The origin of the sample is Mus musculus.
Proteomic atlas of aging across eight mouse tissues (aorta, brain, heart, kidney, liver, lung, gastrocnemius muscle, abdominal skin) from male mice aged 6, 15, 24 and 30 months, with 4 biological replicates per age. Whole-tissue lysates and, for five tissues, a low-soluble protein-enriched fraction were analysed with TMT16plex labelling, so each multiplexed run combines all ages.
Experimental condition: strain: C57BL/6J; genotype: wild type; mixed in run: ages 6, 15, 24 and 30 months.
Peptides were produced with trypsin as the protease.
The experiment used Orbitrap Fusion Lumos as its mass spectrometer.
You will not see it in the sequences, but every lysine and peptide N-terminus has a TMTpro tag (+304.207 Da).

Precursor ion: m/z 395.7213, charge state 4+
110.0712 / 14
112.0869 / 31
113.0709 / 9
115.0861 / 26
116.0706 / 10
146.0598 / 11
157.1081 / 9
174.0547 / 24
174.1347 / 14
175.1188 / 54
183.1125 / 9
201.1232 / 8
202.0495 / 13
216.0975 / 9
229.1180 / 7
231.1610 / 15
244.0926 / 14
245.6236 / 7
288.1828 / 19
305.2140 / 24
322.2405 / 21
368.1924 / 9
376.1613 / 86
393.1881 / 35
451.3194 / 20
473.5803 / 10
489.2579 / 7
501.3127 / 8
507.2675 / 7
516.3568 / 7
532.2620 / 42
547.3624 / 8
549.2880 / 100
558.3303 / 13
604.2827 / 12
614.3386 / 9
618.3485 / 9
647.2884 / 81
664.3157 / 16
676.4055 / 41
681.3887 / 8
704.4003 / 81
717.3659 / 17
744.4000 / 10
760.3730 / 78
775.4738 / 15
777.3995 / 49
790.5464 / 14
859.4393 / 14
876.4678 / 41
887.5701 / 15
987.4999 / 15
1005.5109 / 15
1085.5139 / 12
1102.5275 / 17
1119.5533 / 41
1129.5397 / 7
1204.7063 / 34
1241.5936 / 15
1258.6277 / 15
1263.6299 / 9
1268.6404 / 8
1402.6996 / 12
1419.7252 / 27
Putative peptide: RNEVLDRW[+31.9898]R (90%)
Modifications: dioxidation on W8
Bonds covered: 8 of 8
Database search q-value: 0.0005
Measured neutral mass: 1578.856 Da
Residues whose order the peaks leave open: none
Annotated peaks:
175.1188: y1
393.1881: y2
549.2880: y3
664.3157: y4
777.3995: y5
876.4678: y6
1005.5109: y7
1119.5533: y8
231.1610: b1 2+
288.1828: b2 2+
704.4003: b3
157.1081: y1-H2O
376.1613: y2-NH3
532.2620: y3-NH3
647.2884: y4-NH3
760.3730: y5-NH3
859.4393: y6-NH3
987.4999: y7-H2O
1102.5275: y8-NH3
558.3303: b2-NH3
547.3624: a2
676.4055: a3
201.1232: internal EV-CO
216.0975: internal NE-CO
229.1180: internal EV
244.0926: internal NE
112.0869: imm(R-NH3)
305.2140: intact tag